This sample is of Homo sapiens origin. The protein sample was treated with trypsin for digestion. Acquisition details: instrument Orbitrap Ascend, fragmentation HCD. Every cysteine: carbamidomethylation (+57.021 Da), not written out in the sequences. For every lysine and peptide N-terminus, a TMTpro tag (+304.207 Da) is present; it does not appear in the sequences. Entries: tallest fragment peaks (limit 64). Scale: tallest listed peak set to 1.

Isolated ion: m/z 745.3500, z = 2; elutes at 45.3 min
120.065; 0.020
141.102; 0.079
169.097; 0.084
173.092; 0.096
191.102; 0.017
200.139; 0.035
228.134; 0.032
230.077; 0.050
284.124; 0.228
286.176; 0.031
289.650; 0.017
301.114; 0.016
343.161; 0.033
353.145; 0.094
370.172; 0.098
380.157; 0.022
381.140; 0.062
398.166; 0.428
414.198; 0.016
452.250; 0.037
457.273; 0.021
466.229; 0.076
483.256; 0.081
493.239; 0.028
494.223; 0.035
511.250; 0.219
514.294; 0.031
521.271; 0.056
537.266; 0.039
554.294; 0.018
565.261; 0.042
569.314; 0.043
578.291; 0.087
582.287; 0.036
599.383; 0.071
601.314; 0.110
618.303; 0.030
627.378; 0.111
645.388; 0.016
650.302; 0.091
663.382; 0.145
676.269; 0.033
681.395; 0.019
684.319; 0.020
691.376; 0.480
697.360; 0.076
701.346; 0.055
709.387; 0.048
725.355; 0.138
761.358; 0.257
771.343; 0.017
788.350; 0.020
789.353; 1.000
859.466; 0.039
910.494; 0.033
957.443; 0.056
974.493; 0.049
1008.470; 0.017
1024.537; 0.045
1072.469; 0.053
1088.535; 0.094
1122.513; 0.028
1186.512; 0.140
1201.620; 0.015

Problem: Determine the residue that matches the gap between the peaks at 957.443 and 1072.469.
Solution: A difference of 115.026 is observed; it matches aspartate (D), residue mass 115.027.

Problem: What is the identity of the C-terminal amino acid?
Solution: T, that is, threonine.

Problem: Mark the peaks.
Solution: 120.065 [y1]; 141.102 [internal PA-CO]; 169.097 [internal PA]; 173.092 [y2-H2O]; 191.102 [y2]; 200.139 [internal NL-CO]; 228.134 [internal NL]; 230.077 [internal DN]; 284.124 [internal PAD]; 286.176 [y3-H2O]; 301.114 [internal ADN]; 343.161 [internal DNL]; 398.166 [internal PADN]; 414.198 [internal ADNL]; 452.250 [b1]; 511.250 [internal PADNL]; 521.271 [b2-H3PO4]; 578.291 [b3-H3PO4]; 582.287 [internal PADNLA]; 676.269 [b3]; 684.319 [y7-NH3]; 691.376 [b4-H3PO4]; 701.346 [y7]; 725.355 [b4-CH4SO]; 761.358 [a4]; 771.343 [b4-H2O]; 789.353 [b4]; 859.466 [b6-H3PO4]; 957.443 [b6]; 974.493 [b7-H3PO4]; 1008.470 [b7-CH4SO]; 1072.469 [b7]; 1088.535 [b8-H3PO4]; 1122.513 [b8-CH4SO]; 1186.512 [b8]; 1201.620 [b9-H3PO4]

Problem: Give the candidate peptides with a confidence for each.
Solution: M[Oxidation]S[Phospho]GLPADNLAT
How sure: 0.99
Could also be: n/a